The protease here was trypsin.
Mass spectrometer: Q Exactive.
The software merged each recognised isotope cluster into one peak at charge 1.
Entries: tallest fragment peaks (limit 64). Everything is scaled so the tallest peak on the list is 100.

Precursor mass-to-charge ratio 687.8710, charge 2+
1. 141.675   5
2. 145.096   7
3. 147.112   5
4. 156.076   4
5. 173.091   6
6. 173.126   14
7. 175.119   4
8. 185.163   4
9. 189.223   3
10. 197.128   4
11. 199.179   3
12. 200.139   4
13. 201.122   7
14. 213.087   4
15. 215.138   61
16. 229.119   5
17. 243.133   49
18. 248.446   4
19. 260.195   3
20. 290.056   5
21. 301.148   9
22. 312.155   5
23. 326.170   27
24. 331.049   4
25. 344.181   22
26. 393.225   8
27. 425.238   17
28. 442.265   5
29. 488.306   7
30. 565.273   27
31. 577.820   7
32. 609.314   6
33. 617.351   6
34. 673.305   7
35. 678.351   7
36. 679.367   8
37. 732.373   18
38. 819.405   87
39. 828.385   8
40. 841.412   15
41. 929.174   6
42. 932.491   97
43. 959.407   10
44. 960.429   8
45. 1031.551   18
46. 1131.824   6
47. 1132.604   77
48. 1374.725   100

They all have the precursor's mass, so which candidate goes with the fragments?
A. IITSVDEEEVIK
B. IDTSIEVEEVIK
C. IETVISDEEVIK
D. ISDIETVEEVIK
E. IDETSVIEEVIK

Choice C, IETVISDEEVIK.

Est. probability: 99%
Annotation: 1374.725 (parent), 932.491 (y8), 819.405 (y7), 1132.604 (y10), 215.138 (a2), 243.133 (b2), 326.170 (b3-H2O), 344.181 (b3), 732.373 (y6), 1031.551 (y9), 425.238 (b4-H2O), 173.126 (internal-TV-CO), 201.122 (internal-TV), 488.306 (y4), 617.351 (y5), 147.112 (y1), 229.119 (internal-EV), 260.195 (y2)